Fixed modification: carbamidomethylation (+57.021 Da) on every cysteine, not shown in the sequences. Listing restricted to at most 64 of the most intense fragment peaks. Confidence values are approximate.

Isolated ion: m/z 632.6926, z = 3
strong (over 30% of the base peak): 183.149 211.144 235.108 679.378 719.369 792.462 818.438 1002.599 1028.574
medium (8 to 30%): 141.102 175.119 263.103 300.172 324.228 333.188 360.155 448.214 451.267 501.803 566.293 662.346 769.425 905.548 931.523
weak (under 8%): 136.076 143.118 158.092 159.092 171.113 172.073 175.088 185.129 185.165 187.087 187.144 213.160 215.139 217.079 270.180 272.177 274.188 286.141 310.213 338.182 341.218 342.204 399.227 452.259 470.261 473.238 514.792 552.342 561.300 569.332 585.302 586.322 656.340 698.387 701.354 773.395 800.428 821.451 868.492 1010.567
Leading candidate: LWEGVLAVPLVGTLDSAR [99%]
Modified residues: none
Chemical formula: C87H142N22O25
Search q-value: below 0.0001
Residues whose order the peaks leave open: L1-W2, E3-V5, S16-A17
Peak annotations: 158.092 y1-NH3, 159.092 imm W, 175.119 y1, 270.180 internal GVL, 272.177 a2, 286.141 internal EGV, 300.172 b2, 310.213 internal VPL, 333.188 y3, 341.218 internal GVLA, 399.227 internal EGVL, 448.214 y4, 514.792 y10 2+, 561.300 y5, 585.302 b5, 662.346 y6, 698.387 b6, 701.354 y7-H2O, 719.369 y7, 769.425 b7, 800.428 y8-H2O, 818.438 y8, 868.492 b8, 931.523 y9, 1010.567 y10-H2O, 1028.574 y10
Probable co-eluting peptide: DFPILIDLYR (2+, m/z 632.85): 263.103 b2, 338.182 y2, 360.155 b3, 451.267 y3, 473.238 b4, 566.293 y4, 586.322 b5, 679.378 y5, 792.462 y6, 905.548 y7, 1002.599 y8

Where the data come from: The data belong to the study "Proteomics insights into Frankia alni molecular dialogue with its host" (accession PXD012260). The sample was prepared from Frankia alni ACN14a. The protease here was trypsin. Instrument | Q Exactive.